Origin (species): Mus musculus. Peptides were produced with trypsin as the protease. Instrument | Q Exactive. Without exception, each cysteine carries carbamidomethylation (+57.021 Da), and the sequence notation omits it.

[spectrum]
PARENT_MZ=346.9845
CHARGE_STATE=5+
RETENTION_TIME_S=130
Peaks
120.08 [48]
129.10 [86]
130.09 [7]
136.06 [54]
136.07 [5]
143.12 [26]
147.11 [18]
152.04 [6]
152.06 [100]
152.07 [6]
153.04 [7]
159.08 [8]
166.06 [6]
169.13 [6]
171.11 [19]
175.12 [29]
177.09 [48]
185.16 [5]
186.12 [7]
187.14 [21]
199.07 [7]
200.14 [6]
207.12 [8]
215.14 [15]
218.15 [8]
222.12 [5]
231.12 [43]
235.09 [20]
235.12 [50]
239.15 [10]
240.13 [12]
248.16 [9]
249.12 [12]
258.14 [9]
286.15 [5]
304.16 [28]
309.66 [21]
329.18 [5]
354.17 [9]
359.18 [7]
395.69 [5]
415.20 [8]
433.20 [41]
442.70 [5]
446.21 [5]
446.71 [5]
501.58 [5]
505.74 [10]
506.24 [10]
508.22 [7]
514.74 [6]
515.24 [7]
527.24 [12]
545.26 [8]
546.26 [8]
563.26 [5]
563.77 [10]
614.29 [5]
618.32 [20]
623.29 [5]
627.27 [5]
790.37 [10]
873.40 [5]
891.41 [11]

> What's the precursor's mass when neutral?
Neutral mass: 1729.886 Da; formula: (m/z − 1.00728) × 5.

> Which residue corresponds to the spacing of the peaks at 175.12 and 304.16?
The residue mass of glutamate (E) is 129.04, which matches the gap of 129.04.

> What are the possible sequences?
IVQKHPHTGDGKEER (prob. 99%)

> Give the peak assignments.
175.12 → y1
185.16 → a2
286.15 → y2-H2O
304.16 → y2
309.66 → y5++
395.69 → y7++
415.20 → y3-H2O
433.20 → y3
446.21 → y8++
446.71 → y8++ M+1
505.74 → y9-H2O++
506.24 → y9-H2O++ M+1
508.22 → int. PHTGD
514.74 → y9++
515.24 → y9++ M+1
618.32 → y5
623.29 → y11-NH3++
790.37 → y7
873.40 → y8-H2O
891.41 → y8

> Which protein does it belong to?
Death-associated protein 1 (Dap, Q91XC8), residues 26 to 40.

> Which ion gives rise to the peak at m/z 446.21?
Identity of m/z 446.21: y8++ - the last 8 residues (TGDGKEER), charge 2+.

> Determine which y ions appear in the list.
y1, y2, y3, y5, y7, y8 and y9.